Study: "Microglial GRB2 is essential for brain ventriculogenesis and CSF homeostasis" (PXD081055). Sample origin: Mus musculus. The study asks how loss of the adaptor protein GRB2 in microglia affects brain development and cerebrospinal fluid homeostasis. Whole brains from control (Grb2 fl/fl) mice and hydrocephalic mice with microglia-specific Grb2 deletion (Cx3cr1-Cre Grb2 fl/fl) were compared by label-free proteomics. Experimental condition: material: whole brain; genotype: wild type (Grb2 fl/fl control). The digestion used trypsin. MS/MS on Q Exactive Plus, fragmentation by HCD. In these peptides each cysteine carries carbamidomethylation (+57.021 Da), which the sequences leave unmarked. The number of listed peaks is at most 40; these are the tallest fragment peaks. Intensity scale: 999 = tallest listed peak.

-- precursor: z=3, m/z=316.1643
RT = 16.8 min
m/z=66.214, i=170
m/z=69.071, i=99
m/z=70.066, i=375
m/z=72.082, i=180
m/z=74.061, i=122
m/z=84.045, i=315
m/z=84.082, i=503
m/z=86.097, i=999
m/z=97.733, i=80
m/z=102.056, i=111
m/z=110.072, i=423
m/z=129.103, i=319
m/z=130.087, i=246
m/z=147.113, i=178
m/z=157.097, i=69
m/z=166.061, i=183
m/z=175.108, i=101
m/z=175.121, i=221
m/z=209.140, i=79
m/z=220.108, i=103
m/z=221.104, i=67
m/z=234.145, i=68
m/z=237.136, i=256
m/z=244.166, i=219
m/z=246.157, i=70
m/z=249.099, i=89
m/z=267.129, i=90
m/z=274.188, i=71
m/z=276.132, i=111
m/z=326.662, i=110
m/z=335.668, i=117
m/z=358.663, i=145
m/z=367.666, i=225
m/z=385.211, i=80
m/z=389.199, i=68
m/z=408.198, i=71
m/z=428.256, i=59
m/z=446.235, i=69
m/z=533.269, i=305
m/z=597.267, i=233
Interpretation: IVHSSM(ox)TR
Match probability: 90%
Modifications: oxidation on M6; Bond coverage: 3 of 7; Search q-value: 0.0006; Protein: Serine/threonine-protein phosphatase PGAM5, mitochondrial (Pgam5, Q8BX10); Protein positions: 144-151; Species: Mus musculus; Residues whose order the peaks leave open: I1-V2, S4-T7
Explained peaks:
m/z=66.214, i=170, annotation=unknown
m/z=69.071, i=99, annotation=unknown
m/z=70.066, i=375, annotation=unknown
m/z=72.082, i=180, annotation=Imm-V
m/z=74.061, i=122, annotation=Imm-T
m/z=84.045, i=315, annotation=unknown
m/z=84.082, i=503, annotation=unknown
m/z=86.097, i=999, annotation=Imm-L/I
m/z=97.733, i=80, annotation=unknown
m/z=102.056, i=111, annotation=unknown
m/z=110.072, i=423, annotation=Imm-H
m/z=129.103, i=319, annotation=unknown
m/z=130.087, i=246, annotation=unknown
m/z=147.113, i=178, annotation=unknown
m/z=157.097, i=69, annotation=unknown
m/z=166.061, i=183, annotation=unknown
m/z=175.108, i=101, annotation=unknown
m/z=175.121, i=221, annotation=y1
m/z=209.140, i=79, annotation=unknown
m/z=220.108, i=103, annotation=unknown
m/z=221.104, i=67, annotation=unknown
m/z=234.145, i=68, annotation=unknown
m/z=237.136, i=256, annotation=unknown
m/z=244.166, i=219, annotation=unknown
m/z=246.157, i=70, annotation=unknown
m/z=249.099, i=89, annotation=unknown
m/z=267.129, i=90, annotation=unknown
m/z=274.188, i=71, annotation=unknown
m/z=276.132, i=111, annotation=unknown
m/z=326.662, i=110, annotation=unknown
m/z=335.668, i=117, annotation=y6-CH4SO++
m/z=358.663, i=145, annotation=y6-H2O++
m/z=367.666, i=225, annotation=y6++
m/z=385.211, i=80, annotation=unknown
m/z=389.199, i=68, annotation=unknown
m/z=408.198, i=71, annotation=y7-H2O++
m/z=428.256, i=59, annotation=unknown
m/z=446.235, i=69, annotation=y4-CH4SO
m/z=533.269, i=305, annotation=y5-CH4SO
m/z=597.267, i=233, annotation=y5